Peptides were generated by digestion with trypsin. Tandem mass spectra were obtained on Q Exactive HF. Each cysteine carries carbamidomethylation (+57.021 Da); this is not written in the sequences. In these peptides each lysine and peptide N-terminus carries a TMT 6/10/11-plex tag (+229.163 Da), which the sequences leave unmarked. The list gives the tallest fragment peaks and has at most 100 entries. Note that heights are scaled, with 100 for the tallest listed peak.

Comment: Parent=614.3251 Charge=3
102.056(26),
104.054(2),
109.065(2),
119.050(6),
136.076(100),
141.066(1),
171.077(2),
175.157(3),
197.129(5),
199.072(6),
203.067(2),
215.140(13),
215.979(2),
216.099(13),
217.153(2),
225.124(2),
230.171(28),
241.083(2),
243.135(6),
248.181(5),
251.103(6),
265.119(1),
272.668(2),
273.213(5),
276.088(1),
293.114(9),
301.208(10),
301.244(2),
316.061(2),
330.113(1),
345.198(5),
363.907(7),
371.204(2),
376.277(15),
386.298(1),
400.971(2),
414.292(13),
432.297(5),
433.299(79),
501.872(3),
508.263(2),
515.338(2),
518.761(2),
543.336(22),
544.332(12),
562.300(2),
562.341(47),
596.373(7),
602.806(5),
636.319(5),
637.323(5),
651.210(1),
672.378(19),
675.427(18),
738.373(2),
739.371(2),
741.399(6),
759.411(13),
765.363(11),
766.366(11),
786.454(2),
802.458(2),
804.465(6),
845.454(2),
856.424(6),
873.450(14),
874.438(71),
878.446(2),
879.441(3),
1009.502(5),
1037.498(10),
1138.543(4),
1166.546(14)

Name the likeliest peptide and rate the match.
ALEESN(+0.98)YELEGK
Match probability: 99%

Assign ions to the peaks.
102.056 imm E | 136.076 imm Y | 203.067 internal SN(+0.98) | 215.140 internal LE-CO | 217.153 y2^2 | 225.124 internal LE-H2O | 230.171 intact tag | 243.135 internal LE | 265.119 internal YE-CO | 272.668 y3-H2O^2 | 273.213 a1 | 293.114 internal YE | 301.208 b1 | 376.277 y1 | 386.298 a2 | 414.292 b2 | 433.299 y2 | 515.338 a3 | 543.336 b3 | 544.332 y3-H2O | 562.341 y3 | 672.378 b4 | 675.427 y4 | 741.399 b5-H2O | 759.411 b5 | 786.454 y5-H2O | 804.465 y5 | 856.424 b6-H2O | 874.438 b6 | 1009.502 a7 | 1037.498 b7 | 1138.543 a8 | 1166.546 b8

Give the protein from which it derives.
Keratin, type I cytoskeletal 10 (Krt10, P02535), residues 164 to 175 (not unique: other genes encoding it, 1).

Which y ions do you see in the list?
y1, y2, y3, y4 and y5.

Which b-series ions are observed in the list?
b1, b2, b3, b4, b5, b6, b7 and b8.